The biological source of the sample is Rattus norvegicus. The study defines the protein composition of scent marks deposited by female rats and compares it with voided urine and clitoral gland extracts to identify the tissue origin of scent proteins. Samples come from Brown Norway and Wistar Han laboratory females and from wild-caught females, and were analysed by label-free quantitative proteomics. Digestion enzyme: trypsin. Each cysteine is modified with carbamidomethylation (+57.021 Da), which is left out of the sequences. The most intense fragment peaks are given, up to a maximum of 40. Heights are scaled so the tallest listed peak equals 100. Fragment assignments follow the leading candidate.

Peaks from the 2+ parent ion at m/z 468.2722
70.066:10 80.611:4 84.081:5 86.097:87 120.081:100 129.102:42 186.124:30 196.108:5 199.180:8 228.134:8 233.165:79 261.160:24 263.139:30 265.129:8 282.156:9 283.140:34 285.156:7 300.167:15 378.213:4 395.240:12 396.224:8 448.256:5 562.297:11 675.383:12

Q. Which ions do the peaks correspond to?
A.
y2	263.139
y4	448.256
y5	562.297
y6	675.383
b2	261.160
a2	233.165
GK internal	186.124
IN internal	228.134
ING internal	285.156
NGK internal	300.167
imm. P	70.066
imm. K-17	84.081
imm. L/I	86.097
imm. F	120.081

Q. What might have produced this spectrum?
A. FLINGKPF (prob. 98%)

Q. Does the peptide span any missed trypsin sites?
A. There are none.

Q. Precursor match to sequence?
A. The calculated m/z equals 468.2711; accordingly, the error equals +2.4 ppm.

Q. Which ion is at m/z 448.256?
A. What appears at m/z 448.256 is y4, namely the last 4 residues (GKPF), charge 1+.